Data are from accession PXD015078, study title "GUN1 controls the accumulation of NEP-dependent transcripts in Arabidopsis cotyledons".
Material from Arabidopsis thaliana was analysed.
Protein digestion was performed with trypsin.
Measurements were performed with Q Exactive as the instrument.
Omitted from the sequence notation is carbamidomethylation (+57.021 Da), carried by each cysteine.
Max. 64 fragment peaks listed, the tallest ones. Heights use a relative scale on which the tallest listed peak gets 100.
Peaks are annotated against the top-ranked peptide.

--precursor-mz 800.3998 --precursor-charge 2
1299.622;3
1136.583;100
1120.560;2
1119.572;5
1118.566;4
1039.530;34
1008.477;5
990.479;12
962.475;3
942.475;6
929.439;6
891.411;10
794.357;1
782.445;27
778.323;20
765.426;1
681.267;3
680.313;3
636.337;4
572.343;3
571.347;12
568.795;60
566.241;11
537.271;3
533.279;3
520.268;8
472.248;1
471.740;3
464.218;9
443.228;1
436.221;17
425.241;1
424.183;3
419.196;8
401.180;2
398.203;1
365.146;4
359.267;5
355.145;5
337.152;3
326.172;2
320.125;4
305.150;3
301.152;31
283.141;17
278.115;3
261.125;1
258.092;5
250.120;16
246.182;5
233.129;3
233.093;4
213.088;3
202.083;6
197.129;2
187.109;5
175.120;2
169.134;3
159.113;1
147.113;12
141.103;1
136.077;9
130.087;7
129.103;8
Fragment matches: 129.103 is y1-H2O | 130.087 is y1-NH3 | 136.077 is Imm-Y | 147.113 is y1 | 159.113 is a2 | 187.109 is b2 | 202.083 is internal-SN | 213.088 is internal-PD | 233.129 is internal-YP-CO | 246.182 is y2 | 250.120 is internal-NY-CO | 258.092 is internal-PC | 261.125 is internal-YP | 278.115 is internal-NY | 283.141 is b3-H2O | 301.152 is b3 | 326.172 is internal-PDL | 355.145 is internal-PPC | 359.267 is y3 | 365.146 is internal-SNY | 424.183 is internal-PNPD | 425.241 is internal-PDLV | 436.221 is a4 | 464.218 is b4 | 471.740 is y8(2+) | 520.268 is y9(2+) | 537.271 is internal-PNPDL | 566.241 is internal-PPCPN | 568.795 is y10(2+) | 571.347 is y5 | 636.337 is internal-PNPDLV | 681.267 is internal-PCPNPD | 782.445 is y7 | 942.475 is y8 | 1039.530 is y9 | 1118.566 is y10-H2O | 1119.572 is y10-H2O isotope | 1136.583 is y10
Plausible peptides:
1) VSNYPPCPNPDLVK - secure
Modified residues: only the fixed ones; Molecular formula: C71H110N18O22S; Explained intensity: 81%; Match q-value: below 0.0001; Protein match: 1-aminocyclopropane-1-carboxylate oxidase 4 (ACO4, Q06588); Protein positions: 159-172; Species: Arabidopsis thaliana; Measured neutral mass: 1598.785 Da